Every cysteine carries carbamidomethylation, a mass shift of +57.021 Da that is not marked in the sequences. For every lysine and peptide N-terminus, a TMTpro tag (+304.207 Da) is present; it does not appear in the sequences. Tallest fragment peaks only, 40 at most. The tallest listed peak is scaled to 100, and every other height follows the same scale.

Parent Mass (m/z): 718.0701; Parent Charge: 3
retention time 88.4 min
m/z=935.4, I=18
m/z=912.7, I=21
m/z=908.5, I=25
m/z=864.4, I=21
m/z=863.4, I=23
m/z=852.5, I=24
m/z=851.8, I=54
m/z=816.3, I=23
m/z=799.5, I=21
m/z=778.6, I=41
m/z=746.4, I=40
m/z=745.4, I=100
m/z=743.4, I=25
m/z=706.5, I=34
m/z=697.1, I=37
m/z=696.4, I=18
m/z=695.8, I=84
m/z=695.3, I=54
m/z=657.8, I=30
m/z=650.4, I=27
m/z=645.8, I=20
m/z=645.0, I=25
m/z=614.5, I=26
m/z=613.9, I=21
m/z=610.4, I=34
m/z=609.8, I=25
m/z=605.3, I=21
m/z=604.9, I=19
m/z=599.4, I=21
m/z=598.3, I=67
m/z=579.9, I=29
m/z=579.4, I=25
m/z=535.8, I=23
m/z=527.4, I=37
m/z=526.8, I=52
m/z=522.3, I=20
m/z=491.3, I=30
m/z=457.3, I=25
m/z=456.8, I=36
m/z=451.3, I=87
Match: GIGGPILSASSYFM[Oxidation]K 90%
Calculated monoisotopic mass: 2151.1895 Da
Cleavages seen: 8 of 14
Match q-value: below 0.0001
Observed mass: 2151.188 Da
Order not fixed by the main ion series: G1-I6, S8-A9
Peak annotations: 451.3 is y1, 456.8 is b7++, 491.3 is b8-H2O++, 526.8 is b9-H2O++, 535.8 is b9++, 579.4 is b10++, 598.3 is y2, 599.4 is y2 iso1, 613.9 is b11-H2O++, 695.3 is b12-H2O++, 745.4 is y3, 746.4 is y3 iso1, 799.5 is b6, 851.8 is b14++, 908.5 is y4, 912.7 is b7

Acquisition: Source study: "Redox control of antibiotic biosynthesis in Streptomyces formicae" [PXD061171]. Organism of origin: Streptomyces formicae. Conditions of this sample: material: whole-cell biomass; medium: SFM agar; time: 5 days growth. Digestion of the proteins employed trypsin. MS/MS on Orbitrap Eclipse, fragmentation by CID. Fragments were measured at unit resolution, so match them within 0.5 m/z.